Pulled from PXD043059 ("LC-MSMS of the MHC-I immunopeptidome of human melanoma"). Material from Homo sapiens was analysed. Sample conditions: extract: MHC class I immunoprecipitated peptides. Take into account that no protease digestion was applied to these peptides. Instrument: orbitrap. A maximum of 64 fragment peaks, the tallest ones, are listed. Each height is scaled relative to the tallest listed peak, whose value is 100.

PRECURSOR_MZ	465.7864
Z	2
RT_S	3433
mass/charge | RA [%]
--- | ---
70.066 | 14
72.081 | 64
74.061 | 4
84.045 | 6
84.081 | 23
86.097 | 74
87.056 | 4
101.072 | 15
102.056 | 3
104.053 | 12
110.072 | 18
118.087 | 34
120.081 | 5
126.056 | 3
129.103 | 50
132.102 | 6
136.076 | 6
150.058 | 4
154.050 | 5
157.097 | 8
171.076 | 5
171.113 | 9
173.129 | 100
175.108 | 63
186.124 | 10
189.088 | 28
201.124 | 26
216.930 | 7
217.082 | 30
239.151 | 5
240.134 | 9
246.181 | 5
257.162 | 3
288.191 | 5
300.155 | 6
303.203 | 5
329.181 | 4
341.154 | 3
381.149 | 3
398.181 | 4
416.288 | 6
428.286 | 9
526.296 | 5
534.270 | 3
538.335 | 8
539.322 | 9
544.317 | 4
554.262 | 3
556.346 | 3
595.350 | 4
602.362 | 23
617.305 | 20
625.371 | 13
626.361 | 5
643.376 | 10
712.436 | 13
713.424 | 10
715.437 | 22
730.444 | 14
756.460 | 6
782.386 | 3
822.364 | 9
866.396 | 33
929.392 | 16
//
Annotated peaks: 173.129 -> a2; 86.097 -> imm L/I; 72.081 -> imm V; 175.108 -> y2; 118.087 -> y1; 201.124 -> b2; 84.081 -> imm K-NH3; 101.072 -> imm Q; 730.444 -> y7; 625.371 -> b6-H2O; 712.436 -> y7-H2O; 643.376 -> b6; 713.424 -> y7-NH3; 171.113 -> LG internal; 428.286 -> KSVL internal; 157.097 -> y2-H2O; 84.045 -> imm Q-NH3; 756.460 -> b7; 288.191 -> y3; 526.296 -> b5-H2O; 329.181 -> b3; 257.162 -> QK internal
Ranking: {"SLQKSVLGV": "high"}
Mods: none; Monoisotopic mass: 929.5546 Da; Mass error: +3.9 ppm; Bonds covered: 5 of 8; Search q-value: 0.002; Protein match: Sulfate transporter (SLC26A2, P50443); Stretches of unproven order: S1-L2, K4-V6